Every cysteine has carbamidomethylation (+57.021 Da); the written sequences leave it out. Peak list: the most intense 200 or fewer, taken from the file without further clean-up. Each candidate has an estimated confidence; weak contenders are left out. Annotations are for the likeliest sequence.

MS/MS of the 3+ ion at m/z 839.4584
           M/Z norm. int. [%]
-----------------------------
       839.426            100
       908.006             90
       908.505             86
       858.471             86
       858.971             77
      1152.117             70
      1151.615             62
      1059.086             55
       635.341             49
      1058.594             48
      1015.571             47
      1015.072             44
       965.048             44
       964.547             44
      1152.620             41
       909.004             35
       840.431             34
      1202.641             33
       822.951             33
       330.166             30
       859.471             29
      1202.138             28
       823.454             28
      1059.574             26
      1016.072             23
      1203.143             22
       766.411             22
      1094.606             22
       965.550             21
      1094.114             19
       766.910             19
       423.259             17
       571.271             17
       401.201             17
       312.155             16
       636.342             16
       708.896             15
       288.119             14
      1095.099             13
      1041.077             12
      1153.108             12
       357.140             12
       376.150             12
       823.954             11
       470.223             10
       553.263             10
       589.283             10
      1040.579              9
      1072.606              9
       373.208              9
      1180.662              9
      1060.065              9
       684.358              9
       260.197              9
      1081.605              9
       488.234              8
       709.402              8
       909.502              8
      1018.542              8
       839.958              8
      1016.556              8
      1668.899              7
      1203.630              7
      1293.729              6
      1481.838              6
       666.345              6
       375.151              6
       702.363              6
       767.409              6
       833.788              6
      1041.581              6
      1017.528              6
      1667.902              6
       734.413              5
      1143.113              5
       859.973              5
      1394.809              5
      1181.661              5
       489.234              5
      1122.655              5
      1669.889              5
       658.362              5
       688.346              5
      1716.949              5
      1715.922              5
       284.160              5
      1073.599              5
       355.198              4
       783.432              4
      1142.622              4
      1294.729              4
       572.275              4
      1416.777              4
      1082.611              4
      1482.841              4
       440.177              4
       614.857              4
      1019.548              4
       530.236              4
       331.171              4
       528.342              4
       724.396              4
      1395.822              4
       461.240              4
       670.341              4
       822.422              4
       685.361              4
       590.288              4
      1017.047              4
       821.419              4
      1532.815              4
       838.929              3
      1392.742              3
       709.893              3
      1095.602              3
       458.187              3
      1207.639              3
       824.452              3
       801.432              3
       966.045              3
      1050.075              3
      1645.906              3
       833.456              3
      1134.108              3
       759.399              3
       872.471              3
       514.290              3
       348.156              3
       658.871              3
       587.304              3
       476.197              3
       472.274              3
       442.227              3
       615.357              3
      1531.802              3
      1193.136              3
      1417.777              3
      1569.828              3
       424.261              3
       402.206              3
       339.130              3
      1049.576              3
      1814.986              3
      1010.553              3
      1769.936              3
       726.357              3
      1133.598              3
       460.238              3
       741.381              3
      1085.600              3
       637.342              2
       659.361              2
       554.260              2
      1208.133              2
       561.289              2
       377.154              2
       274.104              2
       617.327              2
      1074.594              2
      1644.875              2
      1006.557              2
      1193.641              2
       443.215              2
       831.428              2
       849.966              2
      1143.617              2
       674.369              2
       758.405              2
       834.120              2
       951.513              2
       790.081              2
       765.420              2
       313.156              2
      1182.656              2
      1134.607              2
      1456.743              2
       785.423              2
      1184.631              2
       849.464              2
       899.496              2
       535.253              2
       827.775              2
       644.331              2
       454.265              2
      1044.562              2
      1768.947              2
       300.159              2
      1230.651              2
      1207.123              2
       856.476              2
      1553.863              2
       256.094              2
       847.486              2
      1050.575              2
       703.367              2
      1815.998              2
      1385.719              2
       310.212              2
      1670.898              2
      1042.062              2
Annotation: 260.197: y2 | 423.259: y3 | 635.341: y5 | 734.413: y6 | 847.486: y7 | 1072.606: y9 | 614.857: y10++ | 658.362: y11++ | 1416.777: y12 | 708.896: y12++ | 1531.802: y13 | 766.411: y13++ | 1644.875: y14 | 822.951: y14++ | 1715.922: y15 | 858.471: y15++ | 1814.986: y16 | 908.006: y16++ | 964.547: y17++ | 1015.072: y18++ | 1058.594: y19++ | 1094.114: y20++ | 1151.615: y21++ | 1202.138: y22++ | 330.166: b3 | 401.201: b4 | 488.234: b5 | 589.283: b6 | 702.363: b7 | 801.432: b8 | 872.471: b9 | 617.327: y5-H2O | 849.464: y15-H2O++ | 899.496: y16-NH3++ | 1006.557: y18-NH3++ | 1049.576: y19-H2O++ | 1085.600: y20-NH3++ | 1142.622: y21-H2O++ | 1193.136: y22-H2O++ | 312.155: b3-H2O | 470.223: b5-H2O | 571.271: b6-H2O | 684.358: b7-H2O | 783.432: b8-H2O | 373.208: a4 | 460.238: a5 | 561.289: a6 | 674.369: a7 | 833.456: p-H2O+++ | 833.788: p-NH3+++ | 256.094: int(DAS-H2O) | 274.104: int(DAS) | 288.119: int(TDA) | 310.212: int(LVP) | 375.151: int(TDAS) | 376.150: int(PDY) | 489.234: int(PDYL) | 313.156: b3-H2O M+1 | 331.171: b3 M+1 | 377.154: int(PDY) M+1 | 402.206: b4 M+1 | 424.261: y3 M+1 | 572.275: b6-H2O M+1 | 590.288: b6 M+1 | 615.357: y10++ M+1 | 636.342: y5 M+1 | 637.342: y5 M+2 | 685.361: b7-H2O M+1 | 703.367: b7 M+1 | 709.402: y12++ M+1 | 766.910: y13++ M+1 | 767.409: y13++ M+2 | 823.454: y14++ M+1 | 823.954: y14++ M+2 | 824.452: y14++ M+3 | 834.120: p-NH3+++ M+1 | 849.966: y15-H2O++ M+1 | 858.971: y15++ M+1 | 859.471: y15++ M+2 | 859.973: y15++ M+3 | 908.505: y16++ M+1 | 909.004: y16++ M+2 | 909.502: y16++ M+3 | 965.048: y17++ M+1 | 965.550: y17++ M+2 | 966.045: y17++ M+3 | 1015.571: y18++ M+1 | 1016.072: y18++ M+2 | 1050.075: y19-H2O++ M+1 | 1050.575: y19-H2O++ M+2 | 1094.606: y20++ M+1 | 1095.099: y20++ M+2 | 1095.602: y20++ M+3 | 1152.117: y21++ M+1 | 1152.620: y21++ M+2 | 1193.641: y22-H2O++ M+1 | 1202.641: y22++ M+1 | 1203.143: y22++ M+2 | 1417.777: y12 M+1 | 1532.815: y13 M+1 | 1815.998: y16 M+1
Best candidate: ITDASTLVALDTSRPQLVPDYLK
Est. probability: 99%
Other candidates: nothing close
Molecular formula: C112H186N28O37
Explained intensity: 72%
Protein: NADH dehydrogenase I, L subunit (MXAN_1082, Q1DDD1)
Position in protein: 585-607
Species: Myxococcus xanthus
Measured neutral mass: 2515.353 Da

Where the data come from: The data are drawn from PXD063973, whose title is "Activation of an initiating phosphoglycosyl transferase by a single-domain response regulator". Taxonomy: Myxococcus xanthus DK 1622. The sample: strain: DK1622 background; material: cells. The peptides come from proteins digested with trypsin. How were the spectra acquired? On Orbitrap Exploris 480, using HCD.